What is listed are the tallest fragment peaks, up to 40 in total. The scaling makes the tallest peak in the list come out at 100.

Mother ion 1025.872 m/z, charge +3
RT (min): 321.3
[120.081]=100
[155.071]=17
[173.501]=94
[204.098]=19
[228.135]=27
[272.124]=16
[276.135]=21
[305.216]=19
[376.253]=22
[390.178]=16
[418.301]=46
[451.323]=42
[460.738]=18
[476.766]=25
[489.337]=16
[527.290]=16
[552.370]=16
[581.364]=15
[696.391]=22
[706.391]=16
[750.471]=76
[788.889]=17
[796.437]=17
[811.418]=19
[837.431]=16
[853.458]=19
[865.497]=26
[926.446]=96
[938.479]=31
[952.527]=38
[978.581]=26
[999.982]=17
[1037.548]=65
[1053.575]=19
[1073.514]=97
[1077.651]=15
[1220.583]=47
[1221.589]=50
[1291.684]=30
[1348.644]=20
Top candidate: [+304.2071]-ALFC[+57.0215]GVTC[+57.0215]ALDSDGNLVLDPTTK[+304.2071], probability 0.99
PTMs: a TMTpro tag on the N-terminus, carbamidomethylation on C4, carbamidomethylation on C8 and a TMTpro tag on K23
Elemental formula: C121[13C]14H221N29[15N]4O43S2
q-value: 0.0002
From protein: Exosome complex component RRP46 (Exosc5, Q9CRA8)
Position in protein: 150-172
Species: Mus musculus
Order taken from the database: F3-C4, C8-L16, P20-T21
Fragment annotation:
- 451.323: y1
- 552.370: y2
- 750.471: y4
- 865.497: y5
- 978.581: y6
- 1077.651: y7
- 376.253: b1
- 489.337: b2
- 796.437: b4
- 853.458: b5
- 952.527: b6
- 1053.575: b7
- 120.081: F immonium
- 305.216: intact tag

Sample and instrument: Sample from Mus musculus. The peptides result from digestion with trypsin. The spectra come from Orbitrap Fusion, and fragmentation was by HCD.